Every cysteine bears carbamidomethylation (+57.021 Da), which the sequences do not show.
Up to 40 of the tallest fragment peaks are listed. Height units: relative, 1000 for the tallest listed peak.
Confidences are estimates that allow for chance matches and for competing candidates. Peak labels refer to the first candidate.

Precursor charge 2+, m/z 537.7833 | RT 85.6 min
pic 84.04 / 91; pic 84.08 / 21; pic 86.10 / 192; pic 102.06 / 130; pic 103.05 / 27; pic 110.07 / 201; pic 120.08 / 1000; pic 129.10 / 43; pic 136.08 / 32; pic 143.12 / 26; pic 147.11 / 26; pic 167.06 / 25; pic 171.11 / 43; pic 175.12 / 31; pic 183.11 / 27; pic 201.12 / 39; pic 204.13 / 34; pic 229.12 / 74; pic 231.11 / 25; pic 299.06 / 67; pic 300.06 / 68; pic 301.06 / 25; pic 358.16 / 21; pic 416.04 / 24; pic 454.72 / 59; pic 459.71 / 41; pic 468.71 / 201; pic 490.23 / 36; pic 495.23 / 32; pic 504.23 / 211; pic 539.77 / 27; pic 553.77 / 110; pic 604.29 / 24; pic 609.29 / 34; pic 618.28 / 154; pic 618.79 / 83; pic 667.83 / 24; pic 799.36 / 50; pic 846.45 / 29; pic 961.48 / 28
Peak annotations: y1 +R at 175.12 | y7 at 846.45 | y8 +D at 961.48 | b2 +ID at 229.12 | b3 +E at 358.16 | a2 at 201.12 | Imm-E-H2O at 84.04 | Imm-L/I at 86.10 | Imm-E at 102.06
What it could be:
- IDEVVNMVR (confidence 90%)
Chemical formula: C45H79N13O15S
Monoisotopic mass: 1073.5539 Da
Error: -1.8 ppm
Matched intensity: 18%
Backbone bonds with an ion: 4 of 8
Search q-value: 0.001
Protein: Coatomer subunit alpha (copa-1, Q9N4H7)
Location: 612-620
Organism: Caenorhabditis elegans
Observed mass: 1073.552 Da
Order not shown by the fragments: V4-V8

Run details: This one is from Caenorhabditis elegans. Young adult worms sonicated in PTS buffer; biotinylated proteins enriched on streptavidin agarose; reduced, alkylated, trypsin digested, detergent removed, C18 desalted. Conditions of this sample: material: whole animals, neuronal proteins labelled by TurboID; genotype: pan-neuronal pkc-1(A160E) gain of function; pan-neuronal TurboID; time: young adult; extract: streptavidin-enriched proteins, total peptides. Protease used: trypsin. Acquisition details: instrument Q Exactive HF, fragmentation HCD.